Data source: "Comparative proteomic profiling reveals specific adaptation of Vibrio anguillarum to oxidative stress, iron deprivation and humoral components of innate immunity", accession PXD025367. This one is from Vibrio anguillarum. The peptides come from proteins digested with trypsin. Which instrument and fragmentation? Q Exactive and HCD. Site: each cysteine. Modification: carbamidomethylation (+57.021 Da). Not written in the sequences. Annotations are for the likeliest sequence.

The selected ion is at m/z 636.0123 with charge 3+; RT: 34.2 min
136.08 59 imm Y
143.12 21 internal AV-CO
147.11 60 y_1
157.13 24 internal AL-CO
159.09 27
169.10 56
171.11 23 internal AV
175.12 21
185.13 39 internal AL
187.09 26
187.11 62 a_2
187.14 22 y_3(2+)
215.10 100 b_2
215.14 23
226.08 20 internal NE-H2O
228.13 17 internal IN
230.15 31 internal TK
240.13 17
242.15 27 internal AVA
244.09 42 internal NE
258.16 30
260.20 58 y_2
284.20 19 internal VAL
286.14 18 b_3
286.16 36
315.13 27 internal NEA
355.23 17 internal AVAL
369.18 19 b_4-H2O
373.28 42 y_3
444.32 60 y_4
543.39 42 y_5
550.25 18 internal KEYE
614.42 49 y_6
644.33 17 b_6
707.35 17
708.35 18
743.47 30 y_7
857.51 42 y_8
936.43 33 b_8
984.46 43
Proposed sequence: VDATKEYEINEAVALLK
Posterior probability: 99%
Precursor mass error: +2.9 ppm
From protein: Large ribosomal subunit protein uL1 (rplA, A0A191W0Z2)
Species: Vibrio anguillarum
Neutral mass: 1905.015 Da
Residues the ladder does not order: V1-D2, T4-E6, Y7-E8